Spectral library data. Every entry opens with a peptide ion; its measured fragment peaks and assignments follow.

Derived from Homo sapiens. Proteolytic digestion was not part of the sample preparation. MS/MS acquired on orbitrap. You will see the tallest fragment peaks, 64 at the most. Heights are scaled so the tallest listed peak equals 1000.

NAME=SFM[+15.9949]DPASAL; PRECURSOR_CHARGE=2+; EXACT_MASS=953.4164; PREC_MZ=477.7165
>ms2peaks
#1 [70.066, 332] imm. P
#2 [72.081, 315]
#3 [74.061, 36]
#4 [84.045, 58]
#5 [84.081, 57]
#6 [86.097, 1000] imm. L/I
#7 [91.055, 41]
#8 [101.071, 33]
#9 [102.055, 32]
#10 [107.050, 36]
#11 [110.071, 46]
#12 [115.087, 23]
#13 [119.050, 55]
#14 [120.081, 196] imm. F
#15 [131.081, 76] int(AS-CO)
#16 [132.102, 691] y1+
#17 [136.076, 822]
#18 [138.055, 48]
#19 [141.102, 29] int(PA-CO)
#20 [147.044, 29]
#21 [157.133, 46]
#22 [159.076, 121] int(AS)
#23 [165.055, 32]
#24 [166.086, 43]
#25 [169.097, 46] int(PA)
#26 [169.134, 40]
#27 [173.128, 21]
#28 [182.081, 58]
#29 [203.139, 197] y2+
#30 [207.113, 144] a2+
#31 [209.103, 99]
#32 [218.365, 26]
#33 [221.086, 284]
#34 [235.107, 47] b2+
#35 [238.118, 54] int(PAS-H2O)
#36 [239.096, 108]
#37 [256.130, 49] int(PAS)
#38 [257.196, 68]
#39 [259.122, 52]
#40 [263.069, 133] int(M[+15.9949]D)
#41 [299.138, 36]
#42 [315.072, 361]
#43 [333.082, 107]
#44 [371.160, 27]
#45 [382.144, 32] b3+
#46 [410.140, 37] int(FM[+15.9949]D)
#47 [431.155, 26] int(M[+15.9949]DPA)
#48 [497.148, 29]
#49 [497.160, 51]
#50 [497.172, 59] b4+
#51 [497.184, 41]
#52 [497.195, 22]
#53 [594.221, 26] b5+
#54 [594.236, 21]
#55 [648.318, 21]
#56 [648.336, 33]
#57 [648.354, 33]
#58 [648.372, 21]
#59 [734.275, 65] b7-H2O+
#60 [734.296, 23]
#61 [752.288, 21] b7+
#62 [940.294, 21]
#63 [1103.355, 24]
#64 [1103.383, 21]
//
Conf.: confident, 99%

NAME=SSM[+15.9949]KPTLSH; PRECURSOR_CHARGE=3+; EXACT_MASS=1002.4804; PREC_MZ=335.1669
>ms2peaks
#1 [70.066, 242] imm. P
#2 [72.082, 55]
#3 [74.061, 11] imm. T
#4 [84.045, 14]
#5 [84.081, 70] imm. K-NH3
#6 [86.097, 47] imm. L/I
#7 [102.055, 20]
#8 [104.053, 31] imm. M
#9 [104.071, 16]
#10 [110.071, 49] imm. H
#11 [112.087, 18]
#12 [116.071, 78]
#13 [129.065, 16]
#14 [129.102, 92]
#15 [133.032, 11]
#16 [136.075, 23]
#17 [147.076, 29] a2+
#18 [150.058, 19]
#19 [154.049, 23]
#20 [156.077, 71] y1+
#21 [171.076, 20]
#22 [181.097, 14]
#23 [187.109, 10]
#24 [204.123, 29]
#25 [205.635, 16]
#26 [212.140, 22]
#27 [220.149, 11]
#28 [220.660, 10]
#29 [225.099, 16] y2-H2O+
#30 [240.010, 11]
#31 [243.109, 35] y2+
#32 [254.161, 28]
#33 [259.011, 12]
#34 [273.169, 28]
#35 [279.173, 12]
#36 [282.674, 10]
#37 [289.031, 77]
#38 [297.177, 22]
#39 [302.850, 44]
#40 [339.714, 16]
#41 [341.691, 25]
#42 [352.837, 11]
#43 [353.029, 38]
#44 [356.194, 15] y3+
#45 [375.723, 12]
#46 [379.725, 12]
#47 [415.735, 11]
#48 [440.261, 89]
#49 [450.260, 61]
#50 [493.786, 28]
#51 [537.314, 12]
#52 [554.291, 67] y5+
#53 [594.336, 27]
#54 [682.388, 21] y6+
#55 [753.405, 11]
#56 [775.469, 11]
#57 [800.459, 74]
#58 [843.507, 91]
#59 [847.490, 129]
#60 [871.507, 54]
#61 [927.518, 23]
#62 [944.543, 211]
#63 [986.563, 103]
#64 [1003.591, 1000]
//
Conf.: confident, 98%

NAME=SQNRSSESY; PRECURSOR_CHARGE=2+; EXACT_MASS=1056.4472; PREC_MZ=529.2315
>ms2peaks
#1 [84.045, 48] imm. E-H2O
#2 [84.081, 69]
#3 [91.055, 13]
#4 [102.055, 94] imm. E
#5 [105.066, 244]
#6 [110.071, 18]
#7 [129.066, 12]
#8 [129.102, 64]
#9 [136.076, 525] imm. Y
#10 [147.043, 12]
#11 [147.076, 13] int(SS-CO)
#12 [165.054, 337]
#13 [175.072, 24] int(SS)
#14 [181.061, 76]
#15 [182.081, 941] y1+
#16 [189.086, 12] int(SE-CO)
#17 [199.071, 91] b2-NH3+
#18 [216.098, 186] b2+
#19 [217.082, 38] int(SE)
#20 [218.790, 20]
#21 [223.108, 133]
#22 [251.104, 73] y2-H2O+
#23 [269.113, 534] y2+
#24 [281.959, 10]
#25 [286.102, 17]
#26 [304.105, 11]
#27 [377.663, 19]
#28 [395.177, 36] b7++
#29 [412.169, 24]
#30 [414.816, 12]
#31 [421.180, 18]
#32 [469.207, 13]
#33 [486.241, 104] b4+
#34 [493.260, 18]
#35 [546.268, 22]
#36 [556.246, 35] b5-NH3+
#37 [573.273, 84] b5+
#38 [574.258, 62]
#39 [625.275, 12]
#40 [630.289, 15]
#41 [632.309, 49] a6+
#42 [642.293, 28] b6-H2O+
#43 [643.278, 72] b6-NH3+
#44 [660.304, 160] b6+
#45 [661.292, 112]
#46 [685.293, 17]
#47 [728.320, 19] y6+
#48 [744.322, 17]
#49 [754.310, 20]
#50 [759.323, 19]
#51 [761.354, 371] a7+
#52 [771.333, 65] b7-H2O+
#53 [772.321, 74] b7-NH3+
#54 [789.346, 1000] b7+
#55 [789.503, 20]
#56 [824.354, 89] y7-H2O+
#57 [825.341, 34] y7-NH3+
#58 [841.344, 28]
#59 [842.356, 439] y7+
#60 [846.367, 16]
#61 [848.383, 212] a8+
#62 [858.367, 218] b8-H2O+
#63 [876.379, 424] b8+
#64 [953.388, 17] y8-NH3+
//
Conf.: confident, 99%

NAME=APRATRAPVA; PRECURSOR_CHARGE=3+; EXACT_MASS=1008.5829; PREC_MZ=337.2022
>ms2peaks
#1 [70.064, 187] imm. P
#2 [72.081, 52] imm. V
#3 [74.061, 241] imm. T
#4 [84.045, 32]
#5 [84.082, 47]
#6 [86.097, 151]
#7 [99.092, 31]
#8 [100.076, 99]
#9 [112.088, 25] imm. R-NH3
#10 [120.081, 129]
#11 [129.102, 57]
#12 [132.102, 25]
#13 [136.076, 119]
#14 [141.102, 36] a2+
#15 [184.623, 55]
#16 [198.621, 30] b4++
#17 [218.213, 24]
#18 [220.142, 155]
#19 [221.642, 98]
#20 [226.142, 18]
#21 [237.135, 47]
#22 [240.139, 19] b5-H2O++
#23 [254.161, 114]
#24 [261.661, 37]
#25 [270.666, 50]
#26 [319.114, 142]
#27 [325.197, 33] b3+
#28 [328.198, 26]
#29 [345.224, 38]
#30 [368.241, 40] a4+
#31 [375.723, 27]
#32 [387.185, 25]
#33 [396.236, 129] b4+
#34 [413.262, 120]
#35 [416.213, 33]
#36 [420.704, 37]
#37 [425.251, 46]
#38 [439.277, 98]
#39 [440.270, 17]
#40 [442.277, 840]
#41 [447.767, 42]
#42 [448.761, 16]
#43 [467.272, 263]
#44 [469.230, 302]
#45 [469.289, 47] a5+
#46 [479.274, 47] b5-H2O+
#47 [497.283, 47] b5+
#48 [499.299, 20]
#49 [523.299, 82]
#50 [543.320, 52]
#51 [657.382, 87]
#52 [685.401, 66] y7+
#53 [807.461, 39]
#54 [826.471, 37]
#55 [841.503, 72] y8+
#56 [861.421, 32]
#57 [890.413, 32]
#58 [907.443, 316]
#59 [919.447, 171]
#60 [920.554, 437] b9+
#61 [937.458, 114]
#62 [938.562, 1000] y9+
#63 [1008.505, 84]
#64 [1009.593, 54] prec+
//
Conf.: confident, 98%